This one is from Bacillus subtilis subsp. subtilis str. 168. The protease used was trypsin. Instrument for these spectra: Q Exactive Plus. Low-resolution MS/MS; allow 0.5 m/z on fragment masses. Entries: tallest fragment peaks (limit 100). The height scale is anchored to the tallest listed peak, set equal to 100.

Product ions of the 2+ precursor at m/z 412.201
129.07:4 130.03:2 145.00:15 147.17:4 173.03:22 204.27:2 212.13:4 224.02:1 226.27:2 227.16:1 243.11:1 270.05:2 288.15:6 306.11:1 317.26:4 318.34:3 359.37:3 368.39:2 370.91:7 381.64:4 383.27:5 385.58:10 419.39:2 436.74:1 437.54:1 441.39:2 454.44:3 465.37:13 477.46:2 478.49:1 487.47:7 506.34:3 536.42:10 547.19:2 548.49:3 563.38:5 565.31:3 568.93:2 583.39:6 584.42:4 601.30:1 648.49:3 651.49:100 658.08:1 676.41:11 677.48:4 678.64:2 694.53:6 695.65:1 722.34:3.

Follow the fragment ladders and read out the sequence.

Precursor m/z 412.201, charge 2+, neutral mass 822.387 Da.

The y series goes from the C-terminus, and its starting value is water plus a proton (19.018):
y1 147.17: +128.15 = K/Q
y2 204.27: +57.10 = G
y4 465.37: +261.10 = perhaps F + N, or M(+15.99) + N (order unknown)
y5 536.42: +71.05 = A
y6 651.49: +115.07 = D
y7 722.34: +70.85 = A
MH+ exceeds the last y ion by 101.05, corresponding to T

b series, read from the N-terminus, beginning at a proton (1.007):
b2 173.03: +172.02 = perhaps A + T, or D + G (order unknown)
b3 288.15: +115.12 = D
b4 359.37: +71.22 = A
b5 506.34: +146.97 = F
From: last b ion; to: whole peptide (MH+ - H2O); difference: 299.04 = perhaps L/I + W (order unknown)

Between the cleavages of b 506.34 and y 204.27, by the precursor mass: 113.79 = N

TADAFNGK is the matched peptide, and its calculated mass is 822.387 Da. Telling K from Q takes more than these masses.

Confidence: 0.99
Matched peaks:
y6	651.49
b2	173.03
a2	145.00
y4	465.37
y5	536.42
b3	288.15
y1	147.17
b4	359.37
y7	722.34
b5	506.34
y2	204.27